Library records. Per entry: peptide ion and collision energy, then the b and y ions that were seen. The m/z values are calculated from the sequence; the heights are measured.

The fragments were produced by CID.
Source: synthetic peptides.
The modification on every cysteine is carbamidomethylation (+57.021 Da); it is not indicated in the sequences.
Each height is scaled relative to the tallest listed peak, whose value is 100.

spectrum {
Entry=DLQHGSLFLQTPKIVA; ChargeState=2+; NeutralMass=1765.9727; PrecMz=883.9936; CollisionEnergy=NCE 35
839.470=100.00[b15++] 789.936=86.33[b14++] 1240.632=32.67[b11] 1139.584=28.61[b10] 826.480=24.49[y15++] 1011.526=19.36[b9] 527.355=18.91[y5] 705.909=17.93[y13++]
898.442=15.14[b8] 1273.751=13.85[y12] 733.394=13.13[b13++] 628.403=12.57[y6] 869.545=12.51[y8] 1016.614=10.75[y9] 751.373=9.69[b7] 769.938=7.77[y14++]
551.257=6.73[b5] 1410.810=6.60[y13] 638.289=6.14[b6] 494.236=5.50[b4] 756.461=4.61[y7] 1216.730=4.50[y11] 1129.698=3.67[y10] 430.302=3.10[y4]
620.820=2.25[b11++] 669.346=2.25[b12++] 1465.780=2.13[b13] 506.267=1.61[b9++] 570.296=1.54[b10++] 1337.685=1.34[b12] 357.177=1.30[b3] 449.725=1.17[b8++]
637.379=0.98[y12++] 565.353=0.79[y10++] 435.276=0.69[y8++] 302.207=0.43[y3] 1578.864=0.29[b14] 1538.869=0.11[y14]
}

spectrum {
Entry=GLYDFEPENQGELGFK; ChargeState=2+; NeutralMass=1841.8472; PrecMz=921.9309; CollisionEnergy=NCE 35
1118.548=100.00[y10] 725.314=34.50[b6] 1247.590=15.69[y11] 836.878=8.98[y14++] 650.351=6.67[y6] 596.271=5.99[b5] 1394.659=5.23[y12] 464.287=4.91[y4]
892.452=4.71[y8] 351.203=3.97[y3] 449.203=3.95[b4] 1492.659=3.82[b13] 1379.575=3.49[b12] 1193.511=3.37[b10] 778.409=2.59[y7] 1509.686=2.51[y13]
893.420=2.46[y15++] 951.409=2.05[b8] 1696.749=1.79[b15] 1065.452=1.68[b9] 755.346=1.60[y13++] 334.176=1.50[b3] 1021.495=1.18[y9] 593.329=0.99[y5]
1549.681=0.93[b14] 1250.532=0.87[b11] 822.367=0.82[b7] 624.299=0.72[y11++] 294.181=0.39[y2] 511.251=0.23[y9++] 1672.749=0.12[y14]
}

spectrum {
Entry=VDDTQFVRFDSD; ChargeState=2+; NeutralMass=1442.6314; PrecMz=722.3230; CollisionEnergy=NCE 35
639.273=100.00[y5] 885.410=44.80[y7] 805.373=40.67[b7] 961.474=40.06[b8] 655.804=34.45[b11++] 612.288=30.18[b10++] 738.342=25.95[y6] 1223.569=23.57[b10]
706.304=16.97[b6] 1108.542=16.58[b9] 559.236=13.71[b5] 1013.469=12.26[y8] 483.172=12.05[y4] 431.177=7.59[b4] 1114.516=5.78[y9] 1229.543=5.54[y10]
615.275=4.94[y10++] 221.077=4.53[y2] 672.789=4.26[y11++] 330.130=3.90[b3] 481.241=3.52[b8++] 336.104=2.73[y3] 507.238=1.45[y8++] 557.762=1.32[y9++]
1344.570=1.31[y11] 215.103=1.12[b2] 554.775=1.12[b9++] 443.209=0.90[y7++] 1310.601=0.56[b11]
}

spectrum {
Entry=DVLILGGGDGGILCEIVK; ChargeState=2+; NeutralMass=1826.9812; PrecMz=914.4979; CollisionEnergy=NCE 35
1274.641=100.00[y13] 761.423=48.17[y6] 1387.725=43.73[y14] 1217.620=39.43[y12] 1067.573=33.13[b12] 648.339=31.49[y5] 988.550=27.15[y9] 750.908=24.80[y15++]
441.271=24.38[b4] 1160.598=23.54[y11] 807.450=21.06[y16++] 1180.657=20.48[b13] 554.355=20.46[b5] 328.187=20.19[b3] 1681.883=15.70[b17] 1582.815=15.45[b16]
840.446=14.64[b9] 611.376=13.87[b6] 874.507=12.44[y7] 931.528=12.13[y8] 1103.577=11.90[y10] 694.366=11.68[y14++] 897.468=11.33[b10] 725.419=9.12[b8]
488.308=9.00[y4] 1340.688=8.39[b14] 668.398=8.17[b7] 954.489=7.56[b11] 1469.730=7.02[b15] 1500.809=4.39[y15] 359.265=3.50[y3] 856.984=3.06[y17++]
609.313=1.63[y12++] 637.824=0.87[y13++] 552.292=0.77[y10++] 1613.893=0.22[y16]
}